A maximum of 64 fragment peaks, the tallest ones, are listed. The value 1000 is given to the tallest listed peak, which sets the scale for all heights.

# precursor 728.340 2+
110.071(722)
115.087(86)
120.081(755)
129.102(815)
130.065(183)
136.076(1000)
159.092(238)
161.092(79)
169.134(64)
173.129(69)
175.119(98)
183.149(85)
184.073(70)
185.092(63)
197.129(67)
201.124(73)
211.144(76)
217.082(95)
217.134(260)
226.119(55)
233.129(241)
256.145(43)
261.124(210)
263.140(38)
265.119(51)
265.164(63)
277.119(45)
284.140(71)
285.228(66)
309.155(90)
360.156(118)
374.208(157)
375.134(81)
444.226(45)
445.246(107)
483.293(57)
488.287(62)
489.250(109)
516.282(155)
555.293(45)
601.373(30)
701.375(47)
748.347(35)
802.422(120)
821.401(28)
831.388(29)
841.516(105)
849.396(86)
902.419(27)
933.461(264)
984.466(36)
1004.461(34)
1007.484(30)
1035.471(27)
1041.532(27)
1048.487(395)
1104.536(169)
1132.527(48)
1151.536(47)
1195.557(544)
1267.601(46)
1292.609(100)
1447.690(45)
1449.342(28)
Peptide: YPFDMTRTPWAA
How sure: 99%
Modified residues: none
Theoretical neutral mass: 1454.6653 Da
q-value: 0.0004
Protein: Probable carboxypeptidase X1 (CPXM1, Q96SM3)
Stretches of unproven order: R7-T8, P9-W10
Labelled peaks: 120.081 = Imm-F, 136.076 = Imm-Y, 159.092 = Imm-W, 161.092 = y2, 233.129 = a2, 256.145 = internal PW-CO, 261.124 = b2, 284.140 = internal PW, 360.156 = internal PFD, 444.226 = y4, 701.375 = y6, 748.347 = internal PFDMTR, 802.422 = y7, 933.461 = y8, 1048.487 = y9, 1195.557 = y10, 1292.609 = y11

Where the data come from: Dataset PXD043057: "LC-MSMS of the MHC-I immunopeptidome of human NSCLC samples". Source species: Homo sapiens. Experimental condition: material: lung tumor tissue; clinical group: non-small cell lung carcinoma; extract: MHC class I immunoprecipitation (W6/32), eluted peptides. Data were acquired on peptides that had not been treated with a protease. Acquisition was done on orbitrap.